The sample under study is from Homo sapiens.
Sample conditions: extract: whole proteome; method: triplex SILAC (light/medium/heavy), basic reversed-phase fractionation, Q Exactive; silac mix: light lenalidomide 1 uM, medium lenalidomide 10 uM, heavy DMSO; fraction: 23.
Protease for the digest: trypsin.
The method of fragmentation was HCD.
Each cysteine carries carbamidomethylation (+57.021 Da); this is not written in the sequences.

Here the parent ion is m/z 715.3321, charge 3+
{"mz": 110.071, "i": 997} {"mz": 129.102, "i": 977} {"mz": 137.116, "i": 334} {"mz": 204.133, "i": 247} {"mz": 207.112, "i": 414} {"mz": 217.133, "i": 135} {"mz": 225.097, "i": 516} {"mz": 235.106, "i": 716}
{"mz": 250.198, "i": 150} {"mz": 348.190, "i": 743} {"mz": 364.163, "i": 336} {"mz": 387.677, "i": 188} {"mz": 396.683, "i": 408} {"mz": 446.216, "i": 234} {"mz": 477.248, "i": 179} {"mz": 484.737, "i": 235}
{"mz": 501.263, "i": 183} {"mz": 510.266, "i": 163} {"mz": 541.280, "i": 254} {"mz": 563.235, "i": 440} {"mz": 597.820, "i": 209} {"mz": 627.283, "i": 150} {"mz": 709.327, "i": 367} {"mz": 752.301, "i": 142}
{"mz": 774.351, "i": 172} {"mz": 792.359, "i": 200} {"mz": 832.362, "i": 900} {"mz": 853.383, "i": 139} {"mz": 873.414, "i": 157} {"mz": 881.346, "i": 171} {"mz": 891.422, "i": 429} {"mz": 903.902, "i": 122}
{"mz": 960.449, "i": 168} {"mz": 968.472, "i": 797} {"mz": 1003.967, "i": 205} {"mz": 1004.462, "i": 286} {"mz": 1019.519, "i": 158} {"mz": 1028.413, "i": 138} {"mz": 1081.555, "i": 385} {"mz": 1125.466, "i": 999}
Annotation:
y2 +GK 204.13
y3 +C 364.16
y4 +I 477.25
y6 +CD 752.30
y7 +E 881.35
y8 +F 1028.41
y9 +P 1125.47
y9++ 563.24
y10++ +K 627.28
y14++ 853.38
y15++ +T 903.90
y16++ +I 960.45
y17++ +S 1003.97
b2 +HS 225.10
b7 792.36
b7++ 396.68
b8 +V 891.42
b8++ 446.22
b9 +K 1019.52
b9++ 510.27
y1-H2O 129.10
b7-H2O 774.35
b7-H2O++ 387.68
b8-H2O 873.41
b9-H2O++ 501.26
prec-H2O+++ 709.33
immonium H 110.07
y17++ 13C 1004.46
Sequences that fit:
1. HSITHSEVKPFECDICGK - 99%
Calculated mass: 2142.9827 Da
Error: -3.8 ppm
Share of listed intensity explained: 63%
Source protein: Zinc finger protein 581 (ZNF581, Q9P0T4)
Location: 105-122
Species: Homo sapiens